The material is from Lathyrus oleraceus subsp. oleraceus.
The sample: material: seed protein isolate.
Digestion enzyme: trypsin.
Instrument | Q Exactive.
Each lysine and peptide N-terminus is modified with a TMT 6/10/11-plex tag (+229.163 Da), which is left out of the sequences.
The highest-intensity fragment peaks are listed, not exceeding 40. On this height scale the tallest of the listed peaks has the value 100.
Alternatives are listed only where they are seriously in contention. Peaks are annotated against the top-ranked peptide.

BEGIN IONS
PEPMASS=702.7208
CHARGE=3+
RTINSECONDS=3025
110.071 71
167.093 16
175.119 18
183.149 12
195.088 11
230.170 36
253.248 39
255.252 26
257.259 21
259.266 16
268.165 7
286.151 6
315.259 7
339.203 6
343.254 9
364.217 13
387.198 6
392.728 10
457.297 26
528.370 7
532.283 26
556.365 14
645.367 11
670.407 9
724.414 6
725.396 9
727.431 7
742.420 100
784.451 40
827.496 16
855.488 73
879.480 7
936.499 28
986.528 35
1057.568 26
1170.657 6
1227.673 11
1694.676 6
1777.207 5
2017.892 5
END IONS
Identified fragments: 175.119 (y1 +R), 532.283 (y6), 645.367 (y7 +L), 742.420 (y8 +P), 879.480 (y9 +H), 936.499 (y10 +G), 343.254 (b1 +I), 457.297 (b2 +N), 556.365 (b3 +V), 670.407 (b4 +N), 727.431 (b5 +G), 784.451 (b6 +G), 855.488 (b7 +A), 986.528 (b8 +M), 1057.568 (b9 +A), 1170.657 (b10 +I), 1227.673 (b11 +G), 286.151 (y3-NH3), 387.198 (y4-NH3), 724.414 (y8-H2O), 725.396 (y8-NH3), 315.259 (a1), 528.370 (a3), 827.496 (a7), 167.093 (int GH-CO), 195.088 (int GH), 268.165 (int PLG), 339.203 (int PLGA), 110.071 (immonium H), 230.170 (tag ion)
Proposed peptide: INVNGGAMAIGHPLGATGAR
Probability: 0.99
Calculated monoisotopic mass: 2105.1367 Da
Error: +1.8 ppm
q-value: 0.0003
Protein match: acetyl-CoA C-acyltransferase (KIW84_061310, A0A9D4W455)
Residues: 385-404
Organism: Pisum sativum
Observed mass: 2105.141 Da